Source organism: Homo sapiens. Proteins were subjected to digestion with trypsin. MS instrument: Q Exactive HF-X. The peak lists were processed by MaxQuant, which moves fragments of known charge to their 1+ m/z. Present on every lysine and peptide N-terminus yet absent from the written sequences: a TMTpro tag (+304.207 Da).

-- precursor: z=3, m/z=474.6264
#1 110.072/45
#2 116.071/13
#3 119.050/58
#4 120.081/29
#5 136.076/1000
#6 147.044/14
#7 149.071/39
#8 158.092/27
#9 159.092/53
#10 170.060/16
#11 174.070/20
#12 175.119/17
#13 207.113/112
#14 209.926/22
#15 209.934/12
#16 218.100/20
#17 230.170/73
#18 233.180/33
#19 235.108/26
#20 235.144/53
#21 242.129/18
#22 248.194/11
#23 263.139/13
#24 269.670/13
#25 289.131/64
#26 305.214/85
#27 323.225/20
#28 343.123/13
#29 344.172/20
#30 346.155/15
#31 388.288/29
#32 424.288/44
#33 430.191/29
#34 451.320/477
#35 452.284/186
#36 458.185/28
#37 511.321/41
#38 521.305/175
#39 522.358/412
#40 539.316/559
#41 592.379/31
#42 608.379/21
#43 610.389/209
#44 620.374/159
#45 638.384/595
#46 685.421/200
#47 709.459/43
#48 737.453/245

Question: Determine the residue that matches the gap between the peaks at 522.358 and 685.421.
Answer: The residue mass of tyrosine (Y) is 163.063, which matches the gap of 163.063.

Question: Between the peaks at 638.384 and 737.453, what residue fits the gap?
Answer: Here the gap is 99.069, a match for valine (V) with its residue mass of 99.068.

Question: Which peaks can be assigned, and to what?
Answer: 120.081 = F immonium | 136.076 = Y immonium | 207.113 = YA-CO internal | 235.108 = YA internal | 235.144 = VY-CO internal | 263.139 = VY internal | 305.214 = cleaved tag | 424.288 = a1+ | 451.320 = y1+ | 452.284 = b1+ | 511.321 = a2+ | 521.305 = b2-H2O+ | 522.358 = y2+ | 539.316 = b2+ | 610.389 = a3+ | 620.374 = b3-H2O+ | 638.384 = b3+ | 685.421 = y3+ | 709.459 = a4+ | 737.453 = b4+

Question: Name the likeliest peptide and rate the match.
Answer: FSVVYAK
Estimated probability: 98%